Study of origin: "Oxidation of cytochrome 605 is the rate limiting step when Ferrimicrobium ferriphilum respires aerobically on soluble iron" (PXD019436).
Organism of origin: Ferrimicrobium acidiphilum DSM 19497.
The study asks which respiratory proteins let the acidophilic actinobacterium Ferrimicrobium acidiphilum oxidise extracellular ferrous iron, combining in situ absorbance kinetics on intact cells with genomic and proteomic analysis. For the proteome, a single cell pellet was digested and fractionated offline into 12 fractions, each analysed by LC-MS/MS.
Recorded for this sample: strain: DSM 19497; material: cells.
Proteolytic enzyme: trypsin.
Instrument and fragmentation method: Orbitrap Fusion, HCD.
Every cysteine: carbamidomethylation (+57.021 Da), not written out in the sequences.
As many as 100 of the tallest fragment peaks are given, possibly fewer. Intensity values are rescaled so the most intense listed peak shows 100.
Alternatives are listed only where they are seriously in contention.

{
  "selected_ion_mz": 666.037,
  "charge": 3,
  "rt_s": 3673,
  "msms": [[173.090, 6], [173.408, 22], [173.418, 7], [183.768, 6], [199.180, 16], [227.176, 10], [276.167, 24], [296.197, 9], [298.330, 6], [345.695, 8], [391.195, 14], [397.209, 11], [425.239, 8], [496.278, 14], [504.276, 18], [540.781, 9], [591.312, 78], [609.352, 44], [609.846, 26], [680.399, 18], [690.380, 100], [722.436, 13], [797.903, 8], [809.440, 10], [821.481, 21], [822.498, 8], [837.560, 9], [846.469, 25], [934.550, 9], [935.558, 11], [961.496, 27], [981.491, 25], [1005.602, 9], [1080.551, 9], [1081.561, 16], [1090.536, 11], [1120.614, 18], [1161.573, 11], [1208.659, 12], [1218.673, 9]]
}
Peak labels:
276.17 y2
391.20 y3
504.28 y4
591.31 y5
690.38 y6
345.70 y6^2
846.47 y8
961.50 y9
1090.54 y10
1161.57 y11
227.18 b2
722.44 b7
199.18 a2
296.20 int. PVV
425.24 int. PVVE
496.28 int. PVVEA
First choice: ILPVVEALAEDGVVSIDTR (confidence 0.99)
Mods: none; Molecular formula: C88H150N22O30; Theoretical neutral mass: 1995.0888 Da; Backbone bonds with an ion: 11 of 18; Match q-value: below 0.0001; Organism: Ferrimicrobium acidiphilum; Measured neutral mass: 1995.089 Da; Order taken from the database: P3-A7, G12-V13, T18-R19